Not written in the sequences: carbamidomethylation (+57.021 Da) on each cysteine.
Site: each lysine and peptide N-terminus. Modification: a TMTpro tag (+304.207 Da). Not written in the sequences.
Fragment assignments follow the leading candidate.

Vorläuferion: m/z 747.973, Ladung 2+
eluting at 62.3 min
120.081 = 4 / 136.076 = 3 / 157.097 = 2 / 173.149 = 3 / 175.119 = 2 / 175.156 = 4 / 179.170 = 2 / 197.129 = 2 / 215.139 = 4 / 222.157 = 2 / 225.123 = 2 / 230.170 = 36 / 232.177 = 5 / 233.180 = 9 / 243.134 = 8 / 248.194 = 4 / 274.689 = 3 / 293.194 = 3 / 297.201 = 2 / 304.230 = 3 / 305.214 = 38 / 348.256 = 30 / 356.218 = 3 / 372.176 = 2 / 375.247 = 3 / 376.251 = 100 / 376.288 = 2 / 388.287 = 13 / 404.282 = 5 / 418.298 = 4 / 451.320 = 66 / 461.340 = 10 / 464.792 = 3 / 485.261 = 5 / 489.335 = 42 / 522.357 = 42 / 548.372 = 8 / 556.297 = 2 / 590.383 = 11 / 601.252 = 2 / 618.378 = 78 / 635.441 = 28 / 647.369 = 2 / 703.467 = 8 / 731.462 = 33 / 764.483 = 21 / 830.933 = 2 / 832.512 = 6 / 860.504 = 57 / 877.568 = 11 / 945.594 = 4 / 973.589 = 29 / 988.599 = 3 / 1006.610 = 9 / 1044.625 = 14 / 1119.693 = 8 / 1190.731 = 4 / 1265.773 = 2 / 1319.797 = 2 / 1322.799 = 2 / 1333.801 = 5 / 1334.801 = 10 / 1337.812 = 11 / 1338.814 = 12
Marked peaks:
451.320	y1 +K
522.357	y2 +A
635.441	y3 +L
764.483	y4 +E
877.568	y5 +I
1006.610	y6 +E
1119.693	y7 +I
376.251	b1 +A
489.335	b2 +I
618.378	b3 +E
731.462	b4 +I
860.504	b5 +E
973.589	b6 +L
1044.625	b7 +A
988.599	y6-H2O
348.256	a1
461.340	a2
590.383	a3
703.467	a4
832.512	a5
945.594	a6
215.139	IE-CO internal
225.123	IE-H2O internal
243.134	IE internal
356.218	IEI internal
372.176	EIE internal
485.261	IEIE internal
305.214	tag ion
Best match: AIEIELAK, probability 99%
Modifications: only the fixed ones | Molecular formula: C56[13C]14H121N11[15N]4O19 | Calculated monoisotopic mass: 1493.9314 Da | Cleavages seen: 7 of 7 | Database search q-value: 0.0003 | Precursor neutral mass: 1493.931 Da | Order taken from the database: none

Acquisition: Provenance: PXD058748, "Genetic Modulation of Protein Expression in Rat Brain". Sample source (organism): Rattus norvegicus. Recorded for this sample: material: whole brain. The digest was prepared with trypsin. Fragmentation: HCD; instrument: Orbitrap Fusion.